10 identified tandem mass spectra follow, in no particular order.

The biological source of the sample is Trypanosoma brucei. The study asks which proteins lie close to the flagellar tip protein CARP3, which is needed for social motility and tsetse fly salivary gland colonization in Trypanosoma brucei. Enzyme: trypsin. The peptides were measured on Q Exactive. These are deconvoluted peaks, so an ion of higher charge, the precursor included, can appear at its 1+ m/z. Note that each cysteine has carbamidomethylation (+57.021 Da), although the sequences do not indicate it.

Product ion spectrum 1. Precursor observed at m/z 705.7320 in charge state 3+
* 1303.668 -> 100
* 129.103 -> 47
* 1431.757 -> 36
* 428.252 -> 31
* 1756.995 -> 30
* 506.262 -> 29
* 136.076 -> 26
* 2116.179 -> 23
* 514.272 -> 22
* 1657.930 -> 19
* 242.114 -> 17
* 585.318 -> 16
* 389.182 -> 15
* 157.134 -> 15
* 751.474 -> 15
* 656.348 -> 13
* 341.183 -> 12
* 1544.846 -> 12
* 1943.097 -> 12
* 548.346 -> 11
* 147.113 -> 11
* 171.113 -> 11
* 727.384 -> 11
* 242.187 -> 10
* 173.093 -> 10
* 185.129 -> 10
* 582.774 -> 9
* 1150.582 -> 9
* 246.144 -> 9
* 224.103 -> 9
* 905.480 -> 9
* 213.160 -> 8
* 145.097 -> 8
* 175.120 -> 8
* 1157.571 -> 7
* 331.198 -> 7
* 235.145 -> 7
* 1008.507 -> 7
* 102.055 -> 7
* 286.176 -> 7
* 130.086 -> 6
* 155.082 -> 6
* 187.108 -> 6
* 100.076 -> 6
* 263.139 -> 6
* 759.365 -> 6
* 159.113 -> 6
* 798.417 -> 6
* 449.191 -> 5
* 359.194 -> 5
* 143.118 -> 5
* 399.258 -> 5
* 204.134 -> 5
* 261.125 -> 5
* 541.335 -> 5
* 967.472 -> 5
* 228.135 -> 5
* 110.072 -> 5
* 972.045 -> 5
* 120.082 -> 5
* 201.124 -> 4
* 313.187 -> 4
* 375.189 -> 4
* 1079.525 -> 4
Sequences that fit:
1) ATSVVLLKPTAELRPNYDK, probability 0.99
PTMs: none
Explained intensity: 55%
Protein match: 50S ribosomal protein L7Ae, putative (Tb04.5E12.940, Q580A3)
Fragment annotation:
102.055 → immonium E
129.103 → y1-H2O
130.086 → y1-NH3
136.076 → immonium Y
145.097 → a2
147.113 → y1
155.082 → b2-H2O
159.113 → int. SV-CO
173.093 → b2
187.108 → int. SV
213.160 → int. VL
242.114 → b3-H2O
242.187 → int. LK
261.125 → y4-H2O 2+
286.176 → int. SVV
331.198 → a4
341.183 → b4-H2O
359.194 → b4
399.258 → int. SVVL
541.335 → b11 2+
905.480 → y7
972.045 → y17 2+
1303.668 → y11
1431.757 → y12
1544.846 → y13
1657.930 → y14
1756.995 → y15
1943.097 → y17

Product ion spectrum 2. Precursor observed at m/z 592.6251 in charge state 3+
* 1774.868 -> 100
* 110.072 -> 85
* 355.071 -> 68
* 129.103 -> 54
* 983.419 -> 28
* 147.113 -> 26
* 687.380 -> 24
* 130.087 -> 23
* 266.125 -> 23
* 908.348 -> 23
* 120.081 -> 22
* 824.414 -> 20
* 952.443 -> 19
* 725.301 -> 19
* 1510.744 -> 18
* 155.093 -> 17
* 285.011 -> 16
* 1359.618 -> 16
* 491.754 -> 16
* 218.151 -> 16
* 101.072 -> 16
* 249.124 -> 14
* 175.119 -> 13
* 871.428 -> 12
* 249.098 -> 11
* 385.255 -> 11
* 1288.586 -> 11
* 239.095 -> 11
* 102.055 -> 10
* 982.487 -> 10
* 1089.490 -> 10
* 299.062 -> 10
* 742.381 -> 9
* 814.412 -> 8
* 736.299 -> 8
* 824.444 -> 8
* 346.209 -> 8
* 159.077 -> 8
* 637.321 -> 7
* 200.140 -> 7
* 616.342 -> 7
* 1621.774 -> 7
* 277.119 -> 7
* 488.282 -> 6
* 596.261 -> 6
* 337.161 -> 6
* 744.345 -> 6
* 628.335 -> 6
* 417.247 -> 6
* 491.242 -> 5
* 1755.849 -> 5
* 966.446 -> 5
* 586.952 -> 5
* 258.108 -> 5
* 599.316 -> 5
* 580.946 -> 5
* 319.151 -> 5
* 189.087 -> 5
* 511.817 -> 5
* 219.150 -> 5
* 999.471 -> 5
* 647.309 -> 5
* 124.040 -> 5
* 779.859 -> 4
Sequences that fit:
1) HQAMQEVQHAQAAGAAK, probability 0.99
PTMs: none
Explained intensity: 46%
Protein match: Kinesin, putative (Tb09.244.2560, Q38CW6)
Fragment annotation:
101.072 → immonium Q
102.055 → immonium E
110.072 → immonium H
129.103 → y1-H2O
130.087 → y1-NH3
147.113 → y1
200.140 → y2-H2O
218.151 → y2
249.098 → b2-NH3
266.125 → b2
319.151 → b3-H2O
337.161 → b3
346.209 → y4
417.247 → y5
488.282 → y6
586.952 → precursor-NH3 3+
596.261 → b5
599.316 → y7-NH3
616.342 → y7
687.380 → y8
725.301 → b6
744.345 → b14 2+
779.859 → b15 2+
824.444 → y9
1089.490 → b9
1288.586 → b11
1359.618 → b12
1510.744 → y15
1621.774 → y16-NH3

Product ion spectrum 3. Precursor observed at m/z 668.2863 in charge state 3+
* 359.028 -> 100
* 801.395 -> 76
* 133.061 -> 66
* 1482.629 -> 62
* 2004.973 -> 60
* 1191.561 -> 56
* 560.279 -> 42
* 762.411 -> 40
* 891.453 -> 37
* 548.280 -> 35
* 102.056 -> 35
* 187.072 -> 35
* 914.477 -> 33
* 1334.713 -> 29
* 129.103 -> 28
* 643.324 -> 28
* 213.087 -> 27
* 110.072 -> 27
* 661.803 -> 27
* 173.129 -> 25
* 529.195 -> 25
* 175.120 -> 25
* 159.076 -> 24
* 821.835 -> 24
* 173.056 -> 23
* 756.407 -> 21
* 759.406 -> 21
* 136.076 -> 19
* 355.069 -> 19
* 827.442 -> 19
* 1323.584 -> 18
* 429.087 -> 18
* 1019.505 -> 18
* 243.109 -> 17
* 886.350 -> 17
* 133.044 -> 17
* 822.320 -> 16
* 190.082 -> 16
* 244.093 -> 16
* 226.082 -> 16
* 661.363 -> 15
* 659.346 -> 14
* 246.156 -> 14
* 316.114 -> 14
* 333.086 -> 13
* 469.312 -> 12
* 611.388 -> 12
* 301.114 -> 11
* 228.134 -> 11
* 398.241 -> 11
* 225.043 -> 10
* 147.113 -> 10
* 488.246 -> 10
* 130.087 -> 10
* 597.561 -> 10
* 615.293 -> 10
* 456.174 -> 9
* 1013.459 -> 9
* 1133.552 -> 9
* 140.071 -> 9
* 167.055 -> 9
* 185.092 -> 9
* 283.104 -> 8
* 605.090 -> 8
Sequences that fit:
1) KLQVCGDPDGEENGANEGN, probability 0.90
PTMs: only the fixed ones
Explained intensity: 22%
Fragment annotation:
102.056 → immonium E
133.044 → immonium C(cam)
133.061 → y1
173.056 → y2-NH3
190.082 → y2
301.114 → y3-H2O
469.312 → b4
801.395 → b7
1013.459 → b9
1482.629 → b14-NH3

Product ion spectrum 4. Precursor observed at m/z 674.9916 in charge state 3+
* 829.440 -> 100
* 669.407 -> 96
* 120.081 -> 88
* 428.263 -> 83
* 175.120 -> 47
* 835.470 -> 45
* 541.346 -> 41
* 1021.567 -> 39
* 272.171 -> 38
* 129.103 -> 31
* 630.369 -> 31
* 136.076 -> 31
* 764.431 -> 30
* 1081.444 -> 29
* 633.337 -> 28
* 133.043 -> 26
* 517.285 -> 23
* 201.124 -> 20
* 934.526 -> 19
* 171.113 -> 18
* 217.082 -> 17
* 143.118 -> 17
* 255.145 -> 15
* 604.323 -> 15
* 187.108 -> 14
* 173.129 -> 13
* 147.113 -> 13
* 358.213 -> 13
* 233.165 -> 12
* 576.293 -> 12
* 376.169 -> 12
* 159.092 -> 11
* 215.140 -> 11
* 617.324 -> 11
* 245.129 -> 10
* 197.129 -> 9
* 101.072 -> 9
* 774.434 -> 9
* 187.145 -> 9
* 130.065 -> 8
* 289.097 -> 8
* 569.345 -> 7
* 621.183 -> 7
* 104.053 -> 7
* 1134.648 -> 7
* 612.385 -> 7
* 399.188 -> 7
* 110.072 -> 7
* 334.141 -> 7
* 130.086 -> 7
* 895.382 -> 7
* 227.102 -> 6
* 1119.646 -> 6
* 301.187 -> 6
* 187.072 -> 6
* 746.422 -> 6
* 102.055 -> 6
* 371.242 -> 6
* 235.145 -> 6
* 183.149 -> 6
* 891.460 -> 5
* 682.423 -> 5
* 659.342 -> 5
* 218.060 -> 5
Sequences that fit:
1) VAFDEAFDADICGALGVPR, probability 0.99
PTMs: only the fixed ones
Explained intensity: 52%
Protein match: Flagellar attachment zone protein 1 conserved domain-containing protein (1F7.250, Q586D0)
Fragment annotation:
102.055 → immonium E
120.081 → immonium F
133.043 → immonium C(cam)
143.118 → a2
171.113 → b2
175.120 → y1
187.072 → int. DA
197.129 → int. VP
218.060 → int. CG
255.145 → y2-NH3
272.171 → y2
289.097 → int. CGA
334.141 → int. AFD
371.242 → y3
428.263 → y4
541.346 → y5
612.385 → y6
669.407 → y7
829.440 → y8
895.382 → b8
1081.444 → b10

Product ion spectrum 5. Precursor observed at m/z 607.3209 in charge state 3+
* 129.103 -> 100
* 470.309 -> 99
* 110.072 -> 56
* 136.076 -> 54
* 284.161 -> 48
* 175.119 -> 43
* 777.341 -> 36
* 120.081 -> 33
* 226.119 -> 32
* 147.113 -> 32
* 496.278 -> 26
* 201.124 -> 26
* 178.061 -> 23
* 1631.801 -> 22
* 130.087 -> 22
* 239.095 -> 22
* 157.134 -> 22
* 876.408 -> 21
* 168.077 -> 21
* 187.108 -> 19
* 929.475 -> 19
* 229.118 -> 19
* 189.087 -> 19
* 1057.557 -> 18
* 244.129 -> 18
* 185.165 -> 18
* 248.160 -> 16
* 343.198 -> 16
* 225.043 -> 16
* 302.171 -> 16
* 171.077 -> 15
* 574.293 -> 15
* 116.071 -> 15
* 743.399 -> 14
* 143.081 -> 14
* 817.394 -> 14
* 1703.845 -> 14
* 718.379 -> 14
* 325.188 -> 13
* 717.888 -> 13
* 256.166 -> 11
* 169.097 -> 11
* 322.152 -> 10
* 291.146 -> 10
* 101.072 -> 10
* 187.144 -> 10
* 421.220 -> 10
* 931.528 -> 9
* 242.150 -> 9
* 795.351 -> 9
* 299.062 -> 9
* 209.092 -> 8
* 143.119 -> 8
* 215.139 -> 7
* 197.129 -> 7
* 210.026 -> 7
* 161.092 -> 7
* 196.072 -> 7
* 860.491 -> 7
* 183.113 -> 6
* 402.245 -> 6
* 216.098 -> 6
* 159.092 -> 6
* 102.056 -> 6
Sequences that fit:
1) DKVPSHVQWSADPVVR, probability 0.90
PTMs: none
Explained intensity: 30%
Protein match: DJ-1/PfpI domain-containing protein (Tb06.4M18.560, Q584T6)
Fragment annotation:
101.072 → immonium Q
110.072 → immonium H
159.092 → immonium W
175.119 → y1
226.119 → b2-H2O
244.129 → b2
284.161 → int. VPS
322.152 → int. PSH
325.188 → b3-H2O
343.198 → b3
421.220 → int. VPSH
470.309 → y4
743.399 → y7

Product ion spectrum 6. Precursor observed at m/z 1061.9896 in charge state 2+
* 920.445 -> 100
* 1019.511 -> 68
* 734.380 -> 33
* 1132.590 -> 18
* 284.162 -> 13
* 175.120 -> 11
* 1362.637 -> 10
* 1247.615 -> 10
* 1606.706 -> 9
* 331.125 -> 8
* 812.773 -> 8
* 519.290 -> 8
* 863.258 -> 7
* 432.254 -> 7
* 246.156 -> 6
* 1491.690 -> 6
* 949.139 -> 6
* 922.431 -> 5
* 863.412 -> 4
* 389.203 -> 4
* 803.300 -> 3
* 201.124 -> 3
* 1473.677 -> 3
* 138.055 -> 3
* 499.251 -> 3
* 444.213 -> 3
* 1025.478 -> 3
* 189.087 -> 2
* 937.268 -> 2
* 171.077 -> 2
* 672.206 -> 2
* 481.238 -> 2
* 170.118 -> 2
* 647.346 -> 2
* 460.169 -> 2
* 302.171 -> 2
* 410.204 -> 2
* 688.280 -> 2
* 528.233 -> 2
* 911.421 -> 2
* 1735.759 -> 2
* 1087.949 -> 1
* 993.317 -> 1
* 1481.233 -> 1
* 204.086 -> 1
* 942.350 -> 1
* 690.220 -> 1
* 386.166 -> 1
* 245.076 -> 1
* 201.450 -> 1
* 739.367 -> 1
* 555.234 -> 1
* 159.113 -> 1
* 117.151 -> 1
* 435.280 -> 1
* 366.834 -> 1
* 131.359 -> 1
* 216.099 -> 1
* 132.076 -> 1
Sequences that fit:
1) STLSGADEDDIVGESQSSVAR, probability 0.99
PTMs: none
Explained intensity: 82%
Protein match: Intraflagellar transport protein IFT88, putative (Tb11.55.0006, Q386Y0)
Fragment annotation:
171.077 → b2-H2O
175.120 → y1
189.087 → b2
201.124 → int. LS
216.099 → int. SQ
245.076 → int. DE
246.156 → y2
284.162 → b3-H2O
302.171 → b3
331.125 → int. SGAD
389.203 → b4
432.254 → y4
499.251 → b6-H2O
519.290 → y5
647.346 → y6
734.380 → y7
863.412 → y8
911.421 → y18 2+
920.445 → y9
1019.511 → y10
1132.590 → y11
1247.615 → y12
1362.637 → y13
1473.677 → y14-H2O
1491.690 → y14
1606.706 → y15

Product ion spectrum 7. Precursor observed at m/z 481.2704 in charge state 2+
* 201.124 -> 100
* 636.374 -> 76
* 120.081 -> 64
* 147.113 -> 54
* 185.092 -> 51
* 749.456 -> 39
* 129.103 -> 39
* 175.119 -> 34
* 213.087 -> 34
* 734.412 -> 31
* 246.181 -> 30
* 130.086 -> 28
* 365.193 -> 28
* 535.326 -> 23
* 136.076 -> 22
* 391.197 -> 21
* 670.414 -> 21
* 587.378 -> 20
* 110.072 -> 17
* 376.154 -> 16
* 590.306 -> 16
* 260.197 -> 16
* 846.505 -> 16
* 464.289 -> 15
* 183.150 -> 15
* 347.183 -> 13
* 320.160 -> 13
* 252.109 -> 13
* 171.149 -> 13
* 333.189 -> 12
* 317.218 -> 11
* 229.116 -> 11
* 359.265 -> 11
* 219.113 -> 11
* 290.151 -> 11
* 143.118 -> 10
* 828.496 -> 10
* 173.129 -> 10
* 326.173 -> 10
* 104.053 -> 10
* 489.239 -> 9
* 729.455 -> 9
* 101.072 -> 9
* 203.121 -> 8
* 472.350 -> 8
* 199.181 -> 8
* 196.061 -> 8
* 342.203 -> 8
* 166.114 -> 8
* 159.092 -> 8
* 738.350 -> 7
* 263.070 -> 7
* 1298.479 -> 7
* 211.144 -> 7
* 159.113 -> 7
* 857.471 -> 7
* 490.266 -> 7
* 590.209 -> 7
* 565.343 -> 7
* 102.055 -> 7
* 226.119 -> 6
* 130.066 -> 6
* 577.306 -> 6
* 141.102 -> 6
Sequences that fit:
1) DPLTAFAVK, probability 0.99
PTMs: none
Explained intensity: 46%
Protein match: Guanine nucleotide-binding protein subunit beta-like protein (Tb10.70.5410, Q38C12)
Fragment annotation:
120.081 → immonium F
129.103 → y1-H2O
130.086 → y1-NH3
147.113 → y1
185.092 → a2
213.087 → b2
246.181 → y2
290.151 → int. AFA
317.218 → y3
320.160 → int. TAF
326.173 → b3
391.197 → int. TAFA
464.289 → y4
535.326 → y5
636.374 → y6
749.456 → y7
828.496 → y8-H2O
846.505 → y8

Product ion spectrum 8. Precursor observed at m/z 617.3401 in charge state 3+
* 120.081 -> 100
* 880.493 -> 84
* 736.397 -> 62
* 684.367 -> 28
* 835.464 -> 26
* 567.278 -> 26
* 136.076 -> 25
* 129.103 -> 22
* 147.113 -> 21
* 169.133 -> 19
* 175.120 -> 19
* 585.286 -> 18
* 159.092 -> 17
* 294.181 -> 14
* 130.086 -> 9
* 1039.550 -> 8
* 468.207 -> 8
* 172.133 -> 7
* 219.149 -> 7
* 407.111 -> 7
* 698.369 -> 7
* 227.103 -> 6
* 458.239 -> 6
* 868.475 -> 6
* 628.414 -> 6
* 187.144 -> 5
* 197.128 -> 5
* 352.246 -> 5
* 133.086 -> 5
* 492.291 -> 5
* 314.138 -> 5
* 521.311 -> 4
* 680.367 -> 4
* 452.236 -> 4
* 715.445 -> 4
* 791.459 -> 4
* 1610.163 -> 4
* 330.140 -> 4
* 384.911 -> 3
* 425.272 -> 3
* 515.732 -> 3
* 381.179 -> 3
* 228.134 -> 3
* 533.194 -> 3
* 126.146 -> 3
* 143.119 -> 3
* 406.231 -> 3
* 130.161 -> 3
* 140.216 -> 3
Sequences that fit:
1) SPEATVILGFVSQNLFK, probability 0.99
PTMs: none
Explained intensity: 55%
Protein match: Uncharacterized protein (Tb06.2N9.820, Q584W5)
Fragment annotation:
120.081 → immonium F
129.103 → y1-H2O
130.086 → y1-NH3
147.113 → y1
227.103 → int. PE
228.134 → int. NL
294.181 → y2
314.138 → b3
330.140 → int. SQN
468.207 → b5-H2O
521.311 → y4
567.278 → b6-H2O
585.286 → b6
680.367 → b7-H2O
698.369 → b7
736.397 → y6
835.464 → y7
868.475 → b9
1039.550 → y9

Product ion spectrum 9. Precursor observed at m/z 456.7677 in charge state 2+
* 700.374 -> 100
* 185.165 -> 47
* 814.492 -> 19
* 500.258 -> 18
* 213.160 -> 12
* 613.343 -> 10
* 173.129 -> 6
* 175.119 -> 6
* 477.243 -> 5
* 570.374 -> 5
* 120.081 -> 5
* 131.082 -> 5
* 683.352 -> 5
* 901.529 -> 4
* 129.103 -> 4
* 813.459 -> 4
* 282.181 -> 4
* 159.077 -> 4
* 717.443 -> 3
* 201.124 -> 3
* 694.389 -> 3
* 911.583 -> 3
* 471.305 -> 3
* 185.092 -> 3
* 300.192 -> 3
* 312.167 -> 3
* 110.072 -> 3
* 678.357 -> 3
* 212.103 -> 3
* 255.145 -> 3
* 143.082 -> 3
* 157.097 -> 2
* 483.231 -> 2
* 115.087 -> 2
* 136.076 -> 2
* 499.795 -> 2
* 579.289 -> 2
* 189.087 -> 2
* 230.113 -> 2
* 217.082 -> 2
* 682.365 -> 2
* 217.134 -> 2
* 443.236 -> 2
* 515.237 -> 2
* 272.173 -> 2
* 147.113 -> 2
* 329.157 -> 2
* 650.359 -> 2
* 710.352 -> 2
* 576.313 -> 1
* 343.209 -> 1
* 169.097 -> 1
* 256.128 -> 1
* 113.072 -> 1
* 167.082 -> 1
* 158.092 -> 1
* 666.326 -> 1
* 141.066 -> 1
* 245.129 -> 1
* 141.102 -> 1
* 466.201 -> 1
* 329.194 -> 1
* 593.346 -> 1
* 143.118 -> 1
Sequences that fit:
1) VISIGNGPR, probability 0.99
PTMs: none
Explained intensity: 66%
Protein match: Adenylosuccinate synthetase (Tb11.02.1120, Q386E7)
Fragment annotation:
158.092 → y1-NH3
173.129 → int. IS-CO
175.119 → y1
185.165 → a2
201.124 → int. IS
213.160 → b2
255.145 → y2-NH3
272.173 → y2
282.181 → b3-H2O
300.192 → b3
312.167 → y3-NH3
329.194 → y3
443.236 → y4
483.231 → y5-NH3
500.258 → y5
613.343 → y6
682.365 → y7-H2O
683.352 → y7-NH3
700.374 → y7
813.459 → y8

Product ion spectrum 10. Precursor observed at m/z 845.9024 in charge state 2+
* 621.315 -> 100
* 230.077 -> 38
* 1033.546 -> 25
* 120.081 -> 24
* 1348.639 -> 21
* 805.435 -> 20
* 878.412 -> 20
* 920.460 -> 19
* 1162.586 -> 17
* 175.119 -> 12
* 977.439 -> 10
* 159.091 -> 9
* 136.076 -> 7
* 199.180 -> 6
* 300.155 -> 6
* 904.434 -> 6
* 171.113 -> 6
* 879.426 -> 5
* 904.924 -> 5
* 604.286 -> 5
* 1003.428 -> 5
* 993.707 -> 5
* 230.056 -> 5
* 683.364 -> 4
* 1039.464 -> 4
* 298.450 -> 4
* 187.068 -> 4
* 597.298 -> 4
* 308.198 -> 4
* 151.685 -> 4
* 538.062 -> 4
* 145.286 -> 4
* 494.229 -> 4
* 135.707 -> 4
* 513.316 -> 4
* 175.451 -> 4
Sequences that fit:
1) DNLGEELDAIPWYR, probability 0.90
PTMs: none
Explained intensity: 67%
Protein match: Helicase, putative (Tb09.211.4430, Q38D68)
Fragment annotation:
136.076 → immonium Y
159.091 → immonium W
171.113 → int. LG
175.119 → y1
230.077 → b2
300.155 → int. LGE
604.286 → y4-NH3
621.315 → y4
805.435 → y6
920.460 → y7
1033.546 → y8
1162.586 → y9
1348.639 → y11